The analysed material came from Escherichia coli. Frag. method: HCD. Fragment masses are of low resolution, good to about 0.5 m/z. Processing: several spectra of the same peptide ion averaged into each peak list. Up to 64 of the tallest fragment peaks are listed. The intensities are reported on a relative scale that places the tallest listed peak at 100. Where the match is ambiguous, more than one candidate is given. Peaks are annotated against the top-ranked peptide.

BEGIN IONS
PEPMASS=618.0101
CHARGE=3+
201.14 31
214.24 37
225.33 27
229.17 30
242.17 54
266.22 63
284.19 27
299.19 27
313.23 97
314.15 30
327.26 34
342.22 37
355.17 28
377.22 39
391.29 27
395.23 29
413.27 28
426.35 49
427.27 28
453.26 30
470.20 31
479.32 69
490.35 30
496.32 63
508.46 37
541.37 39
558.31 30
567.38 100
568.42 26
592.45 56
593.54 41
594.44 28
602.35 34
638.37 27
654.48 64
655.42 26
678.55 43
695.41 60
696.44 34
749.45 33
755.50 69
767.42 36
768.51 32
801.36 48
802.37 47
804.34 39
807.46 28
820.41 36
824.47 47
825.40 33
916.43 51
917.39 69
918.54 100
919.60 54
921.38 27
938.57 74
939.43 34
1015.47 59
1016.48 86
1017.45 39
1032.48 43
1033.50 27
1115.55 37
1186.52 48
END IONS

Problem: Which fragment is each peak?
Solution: y2+ 266.22, y3+ 395.23, y4+ 496.32, y5+ 567.38, y5++ 284.19, y6+ 695.41, y7+ 824.47, y8+ 938.57, y8++ 470.20, b3+ 313.23, b4+ 426.35, b6+ 654.48, b7+ 767.42, y7-NH3+ 807.46, b7-H2O+ 749.45, y5+ M+1 568.42, b6+ M+1 655.42, y6+ M+1 696.44, y8+ M+1 939.43

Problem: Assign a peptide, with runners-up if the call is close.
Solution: {"ALQILDLFNEQATEL[Label:13C(6)]K": 0.99}

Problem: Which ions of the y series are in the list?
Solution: y2, y3, y4, y5, y6, y7 and y8.